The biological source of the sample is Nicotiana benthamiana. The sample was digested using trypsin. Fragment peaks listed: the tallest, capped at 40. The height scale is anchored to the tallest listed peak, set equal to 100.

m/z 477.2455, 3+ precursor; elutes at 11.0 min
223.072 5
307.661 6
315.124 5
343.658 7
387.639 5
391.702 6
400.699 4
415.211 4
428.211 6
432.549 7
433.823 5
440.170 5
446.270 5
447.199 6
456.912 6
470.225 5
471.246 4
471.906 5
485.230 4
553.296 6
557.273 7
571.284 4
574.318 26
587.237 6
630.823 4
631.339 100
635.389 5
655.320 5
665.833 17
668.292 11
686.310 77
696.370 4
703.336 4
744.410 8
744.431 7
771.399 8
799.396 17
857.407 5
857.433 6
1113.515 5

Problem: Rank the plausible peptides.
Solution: VARDEDLGEQIGK, probability 99%

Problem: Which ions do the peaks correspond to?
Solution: 574.318 y5 | 631.339 y6 | 744.431 y7 | 665.833 y12++ | 571.284 b5 | 686.310 b6 | 343.658 b6++ | 799.396 b7 | 1113.515 b10 | 307.661 y6-NH3++ | 668.292 b6-H2O | 771.399 a7 | 471.246 prec-H2O+++ | 428.211 int(LGEQ)

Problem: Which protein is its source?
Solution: ubiquitinyl hydrolase 1 (LOC104231135, A0A1U7X7C3, Nicotiana sylvestris), residues 569 to 581 (shared; other genes: 8).

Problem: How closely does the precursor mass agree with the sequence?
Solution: -4.3 ppm, based on a calculated m/z of 477.2476.